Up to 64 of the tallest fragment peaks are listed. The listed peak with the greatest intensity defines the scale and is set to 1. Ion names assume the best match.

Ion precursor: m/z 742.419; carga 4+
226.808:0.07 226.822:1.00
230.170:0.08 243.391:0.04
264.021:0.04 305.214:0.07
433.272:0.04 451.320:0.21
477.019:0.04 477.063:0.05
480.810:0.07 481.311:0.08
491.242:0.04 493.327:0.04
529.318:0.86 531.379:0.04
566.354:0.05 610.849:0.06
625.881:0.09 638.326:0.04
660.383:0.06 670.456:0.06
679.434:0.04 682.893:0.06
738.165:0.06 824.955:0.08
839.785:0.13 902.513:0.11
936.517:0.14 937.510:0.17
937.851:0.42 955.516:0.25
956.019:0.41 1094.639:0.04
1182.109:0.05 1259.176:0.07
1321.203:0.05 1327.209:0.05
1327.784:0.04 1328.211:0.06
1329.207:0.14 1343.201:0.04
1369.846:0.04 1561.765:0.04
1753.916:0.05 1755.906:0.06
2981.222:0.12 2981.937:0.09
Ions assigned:
451.320 → y(1) +K(tmtpro)
679.434 → y(3) +LD
682.893 → y(9)++
955.516 → y(14)++
531.379 → b(2) +(tmtpro)-II
529.318 → b(7)++
610.849 → b(8)++ +Y
660.383 → b(9)++ +V
937.510 → b(14)++
670.456 → b(3)-NH3
738.165 → precursor-NH3++++
305.214 → cleaved tag
956.019 → y(14)++ iso1
Potential peptides: {"(tmtpro)-IIRPSAN(deam)YVGPEDRPFVALDK(tmtpro)": "85%", "none of these": "15%"}
Mods: a TMTpro tag on the N-terminus, deamidation on N7 and a TMTpro tag on K21
Formula: C123[13C]14H218N30[15N]4O38
Calculated monoisotopic mass: 2965.6522 Da
Share of listed intensity explained: 40%
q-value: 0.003
Observed mass: 2965.647 Da
Order not shown by the fragments: I1-I2, R3-N7, G10-E12, D13-R14, P15-A18, L19-D20

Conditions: The digest was prepared with trypsin. The instrument in this experiment was Orbitrap Fusion Lumos.